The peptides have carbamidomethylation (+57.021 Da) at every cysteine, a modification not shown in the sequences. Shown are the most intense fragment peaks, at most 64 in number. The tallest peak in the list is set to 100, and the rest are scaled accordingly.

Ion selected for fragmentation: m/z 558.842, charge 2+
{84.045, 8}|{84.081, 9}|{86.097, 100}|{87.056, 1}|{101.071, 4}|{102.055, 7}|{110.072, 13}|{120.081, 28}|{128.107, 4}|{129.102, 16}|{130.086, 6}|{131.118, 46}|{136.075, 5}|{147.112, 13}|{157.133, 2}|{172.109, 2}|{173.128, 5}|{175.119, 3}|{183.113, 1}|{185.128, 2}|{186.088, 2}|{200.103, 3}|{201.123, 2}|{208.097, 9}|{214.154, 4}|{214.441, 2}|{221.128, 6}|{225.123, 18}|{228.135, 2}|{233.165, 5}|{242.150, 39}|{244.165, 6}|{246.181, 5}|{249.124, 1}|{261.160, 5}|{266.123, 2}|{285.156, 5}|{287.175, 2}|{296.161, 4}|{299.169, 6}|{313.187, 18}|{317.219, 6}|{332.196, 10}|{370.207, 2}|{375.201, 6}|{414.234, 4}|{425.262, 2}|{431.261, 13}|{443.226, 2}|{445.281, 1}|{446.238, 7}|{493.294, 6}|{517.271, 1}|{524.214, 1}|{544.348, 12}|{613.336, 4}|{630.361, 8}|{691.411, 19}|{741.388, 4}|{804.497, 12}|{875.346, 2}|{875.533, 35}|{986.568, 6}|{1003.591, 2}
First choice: LQALFLNAVK
Confidence in the match: 0.99
PTMs: none
Elemental formula: C53H89N13O13
Bond coverage: 9 of 9
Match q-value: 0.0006
Protein match: Uncharacterized protein (DPMN_154730, A0A9D4FLN7)
Order taken from the database: none
Labelled peaks:
- immonium Q-NH3, 84.045
- immonium K-NH3, 84.081
- immonium L/I, 86.097
- immonium N, 87.056
- immonium Q, 101.071
- immonium F, 120.081
- y_1-H2O, 129.102
- y_1-NH3, 130.086
- y_1, 147.112
- internal AL-CO, 157.133
- internal QA-CO, 172.109
- internal AL, 185.128
- internal NA, 186.088
- internal QA, 200.103
- a_2, 214.154
- b_2-NH3, 225.123
- internal LN, 228.135
- internal LF-CO, 233.165
- b_2, 242.150
- y_2, 246.181
- internal LF, 261.160
- internal NAV, 285.156
- b_3-NH3, 296.161
- internal LNA, 299.169
- b_3, 313.187
- y_3, 317.219
- internal ALF, 332.196
- internal FLN, 375.201
- y_4-NH3, 414.234
- y_4, 431.261
- internal ALFL, 445.281
- internal FLNA, 446.238
- y_5, 544.348
- y_6, 691.411
- y_7, 804.497
- y_8, 875.533
- y_9-NH3, 986.568
- y_9, 1003.591

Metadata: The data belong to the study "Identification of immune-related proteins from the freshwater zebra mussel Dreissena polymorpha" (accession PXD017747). The sample under study is from Dreissena polymorpha. Protease: trypsin. The mass spectrometer was Q Exactive HF.